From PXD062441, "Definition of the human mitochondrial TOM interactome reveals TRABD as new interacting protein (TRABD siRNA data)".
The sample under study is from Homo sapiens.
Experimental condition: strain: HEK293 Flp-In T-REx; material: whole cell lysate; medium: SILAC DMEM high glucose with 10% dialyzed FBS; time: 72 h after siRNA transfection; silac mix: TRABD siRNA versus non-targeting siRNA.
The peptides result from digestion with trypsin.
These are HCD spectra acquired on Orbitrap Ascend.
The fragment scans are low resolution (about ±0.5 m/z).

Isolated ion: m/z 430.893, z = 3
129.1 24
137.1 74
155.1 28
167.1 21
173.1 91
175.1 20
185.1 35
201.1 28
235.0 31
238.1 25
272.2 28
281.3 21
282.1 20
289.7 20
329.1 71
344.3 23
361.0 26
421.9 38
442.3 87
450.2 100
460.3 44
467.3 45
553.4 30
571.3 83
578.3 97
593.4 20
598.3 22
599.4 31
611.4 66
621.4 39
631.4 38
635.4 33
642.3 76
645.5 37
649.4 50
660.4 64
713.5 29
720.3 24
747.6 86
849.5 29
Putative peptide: R(+10)APDQAAEIGSR(+10) (confidence 0.99)
Modified residues: a heavy SILAC label on R1 and a heavy SILAC label on R12; Molecular formula: C39[13C]12H87N11[15N]8O19; Calculated mass: 1289.6591 Da; Share of listed intensity explained: 46%; Cleavages seen: 9 of 11; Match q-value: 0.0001; Species: Homo sapiens; Residues the ladder does not order: R1-A2, P3-D4
Peak annotations:
- y1, 185.1
- y2, 272.2
- y3, 329.1
- y4, 442.3
- y5, 571.3
- y6, 642.3
- y7, 713.5
- b2, 238.1
- b4, 450.2
- b5, 578.3
- b5(2+), 289.7
- b6, 649.4
- b7, 720.3
- b7(2+), 361.0
- b8, 849.5
- y1-H2O, 167.1